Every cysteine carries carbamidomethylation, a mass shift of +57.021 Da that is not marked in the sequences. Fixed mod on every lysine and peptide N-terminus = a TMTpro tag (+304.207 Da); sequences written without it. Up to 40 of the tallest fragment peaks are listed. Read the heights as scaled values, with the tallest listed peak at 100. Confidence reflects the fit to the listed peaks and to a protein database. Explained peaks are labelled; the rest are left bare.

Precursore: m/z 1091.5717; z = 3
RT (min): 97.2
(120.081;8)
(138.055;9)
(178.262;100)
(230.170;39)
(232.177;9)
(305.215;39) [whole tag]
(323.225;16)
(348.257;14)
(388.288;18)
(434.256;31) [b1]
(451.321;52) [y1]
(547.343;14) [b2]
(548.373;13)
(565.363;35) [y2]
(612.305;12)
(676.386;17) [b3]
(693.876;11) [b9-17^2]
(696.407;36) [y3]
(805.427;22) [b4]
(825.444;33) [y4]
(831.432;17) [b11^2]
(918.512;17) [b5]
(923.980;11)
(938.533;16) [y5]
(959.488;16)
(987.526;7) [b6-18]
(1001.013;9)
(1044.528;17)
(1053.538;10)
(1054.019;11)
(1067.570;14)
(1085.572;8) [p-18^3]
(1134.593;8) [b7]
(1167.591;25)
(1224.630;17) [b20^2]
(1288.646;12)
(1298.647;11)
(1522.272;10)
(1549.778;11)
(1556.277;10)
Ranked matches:
  ELEEISERLEEASGATSAQIEMNK	0.99
Mods: only the fixed ones | Chemical formula: C125[13C]14H232N32[15N]4O51S | Calculated monoisotopic mass: 3271.6739 Da | Mass error: +5.9 ppm | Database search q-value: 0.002 | Precursor neutral mass: 3271.693 Da

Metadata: Origin (species): Mus musculus. Recorded for this sample: material: heart. For digestion, trypsin was used. Spectra were recorded on Orbitrap Fusion Lumos using HCD fragmentation.